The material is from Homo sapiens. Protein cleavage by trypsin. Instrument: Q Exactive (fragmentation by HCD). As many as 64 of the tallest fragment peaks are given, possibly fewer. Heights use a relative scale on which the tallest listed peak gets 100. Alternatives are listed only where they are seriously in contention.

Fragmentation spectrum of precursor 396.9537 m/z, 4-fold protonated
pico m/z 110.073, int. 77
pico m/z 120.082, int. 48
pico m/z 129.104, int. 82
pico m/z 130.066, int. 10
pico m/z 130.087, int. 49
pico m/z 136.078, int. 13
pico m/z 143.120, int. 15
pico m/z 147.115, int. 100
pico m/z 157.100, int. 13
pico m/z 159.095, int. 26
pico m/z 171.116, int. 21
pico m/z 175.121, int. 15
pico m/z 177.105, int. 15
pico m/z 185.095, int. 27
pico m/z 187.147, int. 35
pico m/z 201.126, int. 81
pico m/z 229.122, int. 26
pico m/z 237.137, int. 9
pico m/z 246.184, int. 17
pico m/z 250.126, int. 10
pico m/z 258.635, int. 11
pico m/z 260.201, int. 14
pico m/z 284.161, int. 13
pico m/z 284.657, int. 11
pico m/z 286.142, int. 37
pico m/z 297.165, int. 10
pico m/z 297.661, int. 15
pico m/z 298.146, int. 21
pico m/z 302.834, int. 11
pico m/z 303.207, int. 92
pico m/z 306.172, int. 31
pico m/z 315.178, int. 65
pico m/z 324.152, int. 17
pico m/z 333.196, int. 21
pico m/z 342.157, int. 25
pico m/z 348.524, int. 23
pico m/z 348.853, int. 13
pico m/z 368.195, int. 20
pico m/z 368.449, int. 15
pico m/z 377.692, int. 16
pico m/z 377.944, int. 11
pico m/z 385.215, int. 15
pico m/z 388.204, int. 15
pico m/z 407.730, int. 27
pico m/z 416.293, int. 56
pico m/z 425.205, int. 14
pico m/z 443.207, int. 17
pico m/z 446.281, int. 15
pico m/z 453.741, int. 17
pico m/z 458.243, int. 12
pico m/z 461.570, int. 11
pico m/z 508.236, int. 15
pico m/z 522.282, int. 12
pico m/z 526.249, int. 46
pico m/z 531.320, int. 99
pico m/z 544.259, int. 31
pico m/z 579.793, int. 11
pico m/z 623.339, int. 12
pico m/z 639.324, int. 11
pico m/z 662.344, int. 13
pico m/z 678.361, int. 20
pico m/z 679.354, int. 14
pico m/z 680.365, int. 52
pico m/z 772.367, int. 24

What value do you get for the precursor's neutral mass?
1583.786 Da, where the mass equals 4 times (m/z − 1.00728).

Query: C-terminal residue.
Lysine, K.

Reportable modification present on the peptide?
No reportable modification.

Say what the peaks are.
147.115 y(1); 129.104 y(1)-H2O; 110.073 imm. H; 130.087 y(1)-NH3; 286.142 a(3); 185.095 a(2); 159.095 imm. W; 348.524 y(7)(3+); 333.196 y(2); 368.195 y(11)(4+); 453.741 y(6)(2+); 446.281 y(3); 368.449 y(11)(4+) M+1; 385.215 y(5)(2+); 458.243 y(10)(3+); 522.282 y(7)(2+); 579.793 y(8)(2+); 302.834 y(6)(3+)

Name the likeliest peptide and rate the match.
{"DPTLDHHWHLWK": "confident"}
Apparently also in the isolation window: GFHTTIDIGVK [z=3] - 246.184 y(2); 303.207 y(3); 342.157 b(3); 416.293 y(4); 443.207 b(4); 531.320 y(5); 544.259 b(5); 772.367 b(7)